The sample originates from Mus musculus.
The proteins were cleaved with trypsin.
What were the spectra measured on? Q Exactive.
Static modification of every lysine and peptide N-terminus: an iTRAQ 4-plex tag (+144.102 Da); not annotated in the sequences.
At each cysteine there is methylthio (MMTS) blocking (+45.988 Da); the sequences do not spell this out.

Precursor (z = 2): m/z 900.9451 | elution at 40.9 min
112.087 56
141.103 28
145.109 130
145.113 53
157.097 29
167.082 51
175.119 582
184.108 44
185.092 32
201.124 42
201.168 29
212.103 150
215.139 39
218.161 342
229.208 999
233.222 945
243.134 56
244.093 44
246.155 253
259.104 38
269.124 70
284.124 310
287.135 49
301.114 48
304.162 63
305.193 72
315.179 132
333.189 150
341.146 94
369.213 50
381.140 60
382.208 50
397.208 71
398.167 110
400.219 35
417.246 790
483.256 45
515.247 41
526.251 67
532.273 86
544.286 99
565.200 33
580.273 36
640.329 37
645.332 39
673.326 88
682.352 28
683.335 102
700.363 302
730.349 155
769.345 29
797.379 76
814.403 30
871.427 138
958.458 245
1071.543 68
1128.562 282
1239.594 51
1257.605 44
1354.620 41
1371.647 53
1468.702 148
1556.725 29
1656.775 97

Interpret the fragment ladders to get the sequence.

The precursor's neutral mass is 1799.876 Da, given m/z 900.9451 and charge 2+.

y ladder from the C-terminus, baseline water + proton = 19.018:
y1 175.119: +156.101 = R
y2 304.162: +129.043 = E
y3 417.246: +113.084 = L/I
y4 532.273: +115.027 = D
y6 700.363: +168.090 = possibly A + P (order not shown)
y7 814.403: +114.040 = N
y8 871.427: +57.024 = G
y9 958.458: +87.031 = S
y10 1071.543: +113.085 = L/I
y11 1128.562: +57.019 = G
y12 1257.605: +129.043 = E
y13 1371.647: +114.042 = N
y14 1468.702: +97.055 = P
Intact peptide (MH+) less the final y ion: 332.18 = possibly G + M, or S + T, after taking off the terminal +144.10 (order not shown)

The b series goes from the N-terminus, and its starting value is a proton (1.007):
b1 246.155: +245.148 = T with the terminal +144.10
b2 333.189: +87.034 = S
b4 544.286: +211.097 = possibly N + P (order not shown)
b5 673.326: +129.040 = E
b6 730.349: +57.023 = G

That gives TSPNEGLSGN[gap 168.090]DLER; these steps do not settle the rest. Mass does not tell L from I, so L stands for either.

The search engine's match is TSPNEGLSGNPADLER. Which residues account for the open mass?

168.090 Da is PA, whose residues add up to 168.090.
Whole peptide: calculated 1799.877 Da, measured 1799.876.

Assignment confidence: very strong, 99%
Ion assignments: 112.09 (R-NH3 immonium), 145.11 (whole tag), 157.10 (int. SP-CO), 167.08 (int. SP-H2O), 175.12 (y(1)), 184.11 (int. PN-CO), 185.09 (int. SP), 201.12 (int. LS), 212.10 (int. PN), 215.14 (int. LE-CO), 218.16 (a(1)), 243.13 (int. LE), 244.09 (int. NE), 246.16 (b(1)), 259.10 (int. SGN), 269.12 (int. GNP), 284.12 (int. PAD), 287.14 (y(2)-NH3), 301.11 (int. NEG), 304.16 (y(2)), 305.19 (a(2)), 315.18 (b(2)-H2O), 333.19 (b(2)), 341.15 (int. PNE), 397.21 (int. PADL), 398.17 (int. PNEG), 400.22 (y(3)-NH3), 417.25 (y(3)), 515.25 (y(4)-NH3), 526.25 (int. PADLE), 532.27 (y(4)), 544.29 (b(4)), 645.33 (a(5)), 673.33 (b(5)), 682.35 (y(6)-H2O), 683.34 (y(6)-NH3), 700.36 (y(6)), 730.35 (b(6)), 797.38 (y(7)-NH3), 814.40 (y(7)), 871.43 (y(8)), 958.46 (y(9)), 1071.54 (y(10)), 1128.56 (y(11)), 1239.59 (y(12)-H2O), 1257.61 (y(12)), 1354.62 (y(13)-NH3), 1371.65 (y(13)), 1468.70 (y(14))